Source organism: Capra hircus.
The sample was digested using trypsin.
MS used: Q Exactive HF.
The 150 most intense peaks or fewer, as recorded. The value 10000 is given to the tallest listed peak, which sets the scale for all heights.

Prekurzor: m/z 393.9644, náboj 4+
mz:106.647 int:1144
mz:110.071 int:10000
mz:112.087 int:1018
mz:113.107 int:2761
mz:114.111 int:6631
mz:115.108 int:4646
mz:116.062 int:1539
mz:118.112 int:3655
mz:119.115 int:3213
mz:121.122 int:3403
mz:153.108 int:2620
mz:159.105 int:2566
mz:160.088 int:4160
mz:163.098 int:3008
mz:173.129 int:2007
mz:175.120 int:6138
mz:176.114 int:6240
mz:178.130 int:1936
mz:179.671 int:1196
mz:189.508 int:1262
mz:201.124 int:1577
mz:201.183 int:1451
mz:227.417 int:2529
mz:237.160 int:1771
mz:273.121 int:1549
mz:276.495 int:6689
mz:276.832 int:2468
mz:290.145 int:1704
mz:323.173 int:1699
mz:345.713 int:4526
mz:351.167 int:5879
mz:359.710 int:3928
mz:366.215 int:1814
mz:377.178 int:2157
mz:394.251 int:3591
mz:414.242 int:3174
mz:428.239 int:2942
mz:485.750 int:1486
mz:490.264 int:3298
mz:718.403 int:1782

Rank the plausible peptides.
1) [iTRAQ8plex]-RQEHDISLDR (99%)

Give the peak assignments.
H immonium at 110.07 | R-17 immonium at 112.09 | reporter ion at 113.11 | reporter ion at 114.11 | reporter ion at 115.11 | reporter ion at 118.11 | reporter ion at 119.12 | reporter ion at 121.12 | y1 at 175.12 | y2-17 at 273.12 | y2 at 290.15 | b3^2 at 359.71 | b4^2 at 428.24 | b5^2 at 485.75 | y4 at 490.26 | b3 at 718.40

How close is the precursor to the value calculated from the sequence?
Calculated m/z: 393.9653; error: -2.4 ppm.

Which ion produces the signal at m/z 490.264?
The signal at m/z 490.264 is annotated y4: the last 4 residues (SLDR), charge 1+.